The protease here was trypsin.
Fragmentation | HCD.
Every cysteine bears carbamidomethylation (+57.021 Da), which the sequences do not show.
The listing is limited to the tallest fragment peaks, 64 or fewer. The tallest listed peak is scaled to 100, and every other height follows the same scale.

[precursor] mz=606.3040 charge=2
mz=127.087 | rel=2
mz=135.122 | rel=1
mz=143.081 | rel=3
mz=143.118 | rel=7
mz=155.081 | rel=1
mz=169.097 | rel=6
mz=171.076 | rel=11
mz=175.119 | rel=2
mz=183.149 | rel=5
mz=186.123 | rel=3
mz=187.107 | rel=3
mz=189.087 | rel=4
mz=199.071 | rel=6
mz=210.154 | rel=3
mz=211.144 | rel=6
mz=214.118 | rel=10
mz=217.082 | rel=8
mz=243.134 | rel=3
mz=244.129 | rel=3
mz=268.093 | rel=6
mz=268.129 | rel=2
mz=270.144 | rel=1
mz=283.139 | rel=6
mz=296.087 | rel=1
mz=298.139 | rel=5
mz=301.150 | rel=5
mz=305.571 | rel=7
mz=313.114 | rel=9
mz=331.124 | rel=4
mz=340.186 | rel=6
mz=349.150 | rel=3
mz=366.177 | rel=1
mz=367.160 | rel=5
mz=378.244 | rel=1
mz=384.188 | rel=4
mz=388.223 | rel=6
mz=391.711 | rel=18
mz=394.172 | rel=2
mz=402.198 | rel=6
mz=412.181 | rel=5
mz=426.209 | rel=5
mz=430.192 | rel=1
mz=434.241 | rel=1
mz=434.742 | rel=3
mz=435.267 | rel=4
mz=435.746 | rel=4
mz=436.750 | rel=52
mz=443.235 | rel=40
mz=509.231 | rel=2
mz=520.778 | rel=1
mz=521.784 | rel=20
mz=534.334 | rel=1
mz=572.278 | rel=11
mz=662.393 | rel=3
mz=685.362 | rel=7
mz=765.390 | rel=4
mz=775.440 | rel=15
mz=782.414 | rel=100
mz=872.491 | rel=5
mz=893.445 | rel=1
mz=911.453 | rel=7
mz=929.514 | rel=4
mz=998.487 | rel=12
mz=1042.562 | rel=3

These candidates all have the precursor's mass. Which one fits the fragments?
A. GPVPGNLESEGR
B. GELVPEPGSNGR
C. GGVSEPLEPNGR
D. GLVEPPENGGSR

C
b and y ions matched: 2 for A, 1 for B, 11 for C and 2 for D.

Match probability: 0.99
Peaks accounted for:
- 175.119: y1
- 443.235: y4
- 572.278: y5
- 685.362: y6
- 782.414: y7
- 391.711: y7++
- 911.453: y8
- 998.487: y9
- 214.118: b3
- 301.150: b4
- 430.192: b5
- 426.209: y4-NH3
- 765.390: y7-NH3
- 893.445: y8-H2O
- 283.139: b4-H2O
- 412.181: b5-H2O
- 509.231: b6-H2O
- 186.123: a3
- 402.198: a5
- 169.097: internal-VS-H2O
- 183.149: internal-PL-CO
- 187.107: internal-VS
- 189.087: internal-SE-CO
- 199.071: internal-SE-H2O
- 211.144: internal-PL
- 217.082: internal-SE
- 243.134: internal-LE
- 244.129: internal-GVS
- 340.186: internal-EPL